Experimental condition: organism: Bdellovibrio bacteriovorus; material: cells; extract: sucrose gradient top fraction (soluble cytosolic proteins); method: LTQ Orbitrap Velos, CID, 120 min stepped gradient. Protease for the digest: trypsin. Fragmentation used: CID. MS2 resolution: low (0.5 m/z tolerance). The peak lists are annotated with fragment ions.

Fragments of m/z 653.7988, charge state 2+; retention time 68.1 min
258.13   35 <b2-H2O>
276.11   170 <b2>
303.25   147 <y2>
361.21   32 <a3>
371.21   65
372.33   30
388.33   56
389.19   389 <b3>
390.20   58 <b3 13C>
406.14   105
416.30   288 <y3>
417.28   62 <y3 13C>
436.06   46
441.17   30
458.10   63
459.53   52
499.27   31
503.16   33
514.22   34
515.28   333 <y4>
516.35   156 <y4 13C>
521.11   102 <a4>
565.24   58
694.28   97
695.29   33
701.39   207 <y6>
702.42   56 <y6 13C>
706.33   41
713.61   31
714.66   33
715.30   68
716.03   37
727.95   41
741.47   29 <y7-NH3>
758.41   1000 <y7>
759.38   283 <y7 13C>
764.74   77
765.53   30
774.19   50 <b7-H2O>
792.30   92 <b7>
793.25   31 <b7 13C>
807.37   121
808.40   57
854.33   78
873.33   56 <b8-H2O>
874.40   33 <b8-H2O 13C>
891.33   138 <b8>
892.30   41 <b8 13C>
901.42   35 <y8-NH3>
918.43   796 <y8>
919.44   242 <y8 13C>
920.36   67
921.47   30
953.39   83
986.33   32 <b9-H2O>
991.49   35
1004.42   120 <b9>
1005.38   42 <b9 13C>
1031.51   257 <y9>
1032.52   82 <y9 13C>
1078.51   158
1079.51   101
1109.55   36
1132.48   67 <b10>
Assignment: C(cam)DLC(cam)GGEVIQR
Posterior probability: 99%
Alternative assignments: none close
Modifications: carbamidomethylation on C1 and carbamidomethylation on C4 | Chemical formula: C51H87N17O19S2 | Calculated mass: 1305.5806 Da | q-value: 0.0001 | Source protein: Adenylate kinase (adk, P61115) | Taxon: Bdellovibrio bacteriovorus | Neutral mass: 1305.583 Da | Order not fixed by the main ion series: C1-D2, G6-E7